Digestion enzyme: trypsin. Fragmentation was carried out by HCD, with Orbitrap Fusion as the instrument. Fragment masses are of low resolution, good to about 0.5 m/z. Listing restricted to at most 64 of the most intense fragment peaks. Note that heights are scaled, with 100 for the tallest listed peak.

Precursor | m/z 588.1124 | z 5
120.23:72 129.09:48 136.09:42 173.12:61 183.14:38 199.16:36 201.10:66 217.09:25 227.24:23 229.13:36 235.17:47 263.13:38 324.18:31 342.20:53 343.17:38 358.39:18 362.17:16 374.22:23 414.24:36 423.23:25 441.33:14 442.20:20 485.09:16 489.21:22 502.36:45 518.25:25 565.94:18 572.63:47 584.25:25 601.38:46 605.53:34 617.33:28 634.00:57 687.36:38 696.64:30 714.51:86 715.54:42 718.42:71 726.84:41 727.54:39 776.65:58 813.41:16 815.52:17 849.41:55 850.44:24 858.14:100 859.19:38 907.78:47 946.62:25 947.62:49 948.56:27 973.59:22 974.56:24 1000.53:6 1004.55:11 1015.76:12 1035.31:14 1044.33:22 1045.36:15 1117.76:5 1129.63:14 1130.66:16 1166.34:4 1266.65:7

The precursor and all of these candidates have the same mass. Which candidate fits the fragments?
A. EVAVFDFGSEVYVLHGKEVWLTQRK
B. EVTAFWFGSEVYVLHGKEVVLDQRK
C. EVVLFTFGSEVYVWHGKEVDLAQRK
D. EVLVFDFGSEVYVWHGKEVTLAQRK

Final answer: D, EVLVFDFGSEVYVWHGKEVTLAQRK.

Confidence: firm
Fragment annotation:
858.14: y14++
120.23: F immonium
201.10: a2
776.65: y13++
634.00: y11++
342.20: b3
129.09: y1-H2O
907.78: y15++
572.63: y14+++
502.36: y4
136.09: Y immonium
726.84: y12++
229.13: b2
605.53: y15+++
696.64: y18+++
518.25: y13+++
423.23: b4-H2O
1044.33: y18++
815.52: y7
485.09: y12+++
441.33: b4
1129.63: y10
1035.31: y18-H2O++
1015.76: y17++
1266.65: y11
1117.76: y19++
1166.34: y20-H2O++